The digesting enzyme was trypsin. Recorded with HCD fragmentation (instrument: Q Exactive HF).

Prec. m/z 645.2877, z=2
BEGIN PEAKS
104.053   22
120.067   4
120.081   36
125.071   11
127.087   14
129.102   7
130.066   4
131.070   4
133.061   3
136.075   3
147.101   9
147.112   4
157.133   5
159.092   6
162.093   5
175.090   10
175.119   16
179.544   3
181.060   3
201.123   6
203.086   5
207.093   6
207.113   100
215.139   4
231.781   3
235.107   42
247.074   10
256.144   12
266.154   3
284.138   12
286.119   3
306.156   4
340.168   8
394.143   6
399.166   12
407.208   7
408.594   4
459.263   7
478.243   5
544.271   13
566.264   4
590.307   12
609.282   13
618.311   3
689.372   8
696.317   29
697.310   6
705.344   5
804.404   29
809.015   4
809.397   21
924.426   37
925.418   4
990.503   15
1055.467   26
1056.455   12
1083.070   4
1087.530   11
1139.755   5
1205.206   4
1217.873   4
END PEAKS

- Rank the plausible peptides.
  1. SFMDLSMATMR - confident

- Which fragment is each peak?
  104.053 imm M, 120.081 imm F, 175.090 int(MA-CO), 175.119 y1, 201.123 int(LS), 203.086 int(MA), 207.113 a2, 235.107 b2, 247.074 int(MD), 306.156 y2, 394.143 int(FMD), 407.208 y3, 478.243 y4, 609.282 y5, 696.317 y6, 809.397 y7, 924.426 y8, 1055.467 y9

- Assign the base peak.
  m/z 207.113 is a2: the first 2 residues (SF), charge 1+, minus CO.

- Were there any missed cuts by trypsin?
  None were missed.

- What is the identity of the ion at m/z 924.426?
  Ion: y8. m/z: 924.426. Corresponds to the last 8 residues (DLSMATMR), charge 1+.